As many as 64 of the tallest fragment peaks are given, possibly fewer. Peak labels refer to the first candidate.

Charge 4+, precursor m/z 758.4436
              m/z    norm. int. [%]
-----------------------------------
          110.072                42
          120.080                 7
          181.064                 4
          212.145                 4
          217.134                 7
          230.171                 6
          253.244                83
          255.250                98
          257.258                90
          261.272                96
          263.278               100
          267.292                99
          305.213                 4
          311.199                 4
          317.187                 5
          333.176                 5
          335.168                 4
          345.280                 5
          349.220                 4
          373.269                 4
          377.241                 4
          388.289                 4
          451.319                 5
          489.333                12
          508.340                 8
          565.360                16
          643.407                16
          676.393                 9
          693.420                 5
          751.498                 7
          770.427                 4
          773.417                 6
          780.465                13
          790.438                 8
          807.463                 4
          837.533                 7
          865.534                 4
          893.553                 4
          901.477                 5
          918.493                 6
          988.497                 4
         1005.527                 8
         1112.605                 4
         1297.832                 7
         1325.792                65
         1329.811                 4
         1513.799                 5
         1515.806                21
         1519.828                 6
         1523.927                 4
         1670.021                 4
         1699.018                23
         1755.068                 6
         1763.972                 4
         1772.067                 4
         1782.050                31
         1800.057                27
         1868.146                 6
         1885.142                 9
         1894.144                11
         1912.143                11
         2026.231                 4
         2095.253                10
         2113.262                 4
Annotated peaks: none
Best candidate: no reliable match
Observed mass: 3029.745 Da

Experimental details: Organism: Cricetulus griseus. Sample conditions: run type: fraction series; strain: CHO-K1 GS; material: cells; extract: tryptic peptides, high pH reversed-phase fraction; fraction: fraction 4. Proteins were subjected to digestion with trypsin. Note that the instrument was timsTOF Pro.